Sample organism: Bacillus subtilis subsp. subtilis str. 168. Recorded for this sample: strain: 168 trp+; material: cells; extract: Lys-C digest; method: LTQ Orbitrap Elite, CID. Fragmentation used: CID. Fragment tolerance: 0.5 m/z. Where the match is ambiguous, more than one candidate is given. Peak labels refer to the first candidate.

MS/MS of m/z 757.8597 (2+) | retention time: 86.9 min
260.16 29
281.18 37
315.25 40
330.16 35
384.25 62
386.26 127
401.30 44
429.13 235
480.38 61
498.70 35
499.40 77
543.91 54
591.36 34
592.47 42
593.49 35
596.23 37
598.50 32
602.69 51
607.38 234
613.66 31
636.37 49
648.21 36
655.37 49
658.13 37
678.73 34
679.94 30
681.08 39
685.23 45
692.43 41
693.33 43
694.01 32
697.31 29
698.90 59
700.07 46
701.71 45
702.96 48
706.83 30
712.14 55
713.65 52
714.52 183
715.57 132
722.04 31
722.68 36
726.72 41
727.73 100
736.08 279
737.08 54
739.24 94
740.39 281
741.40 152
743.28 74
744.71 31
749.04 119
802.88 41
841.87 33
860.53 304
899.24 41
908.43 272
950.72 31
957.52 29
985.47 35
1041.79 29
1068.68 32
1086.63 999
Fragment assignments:
m/z 607.38: y5
m/z 860.53: y8
m/z 1086.63: y10
m/z 330.16: b3
m/z 429.13: b4
m/z 655.37: b6
m/z 908.43: b9
m/z 1068.68: y10-H2O
m/z 401.30: a4
m/z 749.04: prec-H2O^2
ID: (carb)-GDNVPEPGVPESFK
Reliability: uncertain
Precursor neutral mass: 1513.705 Da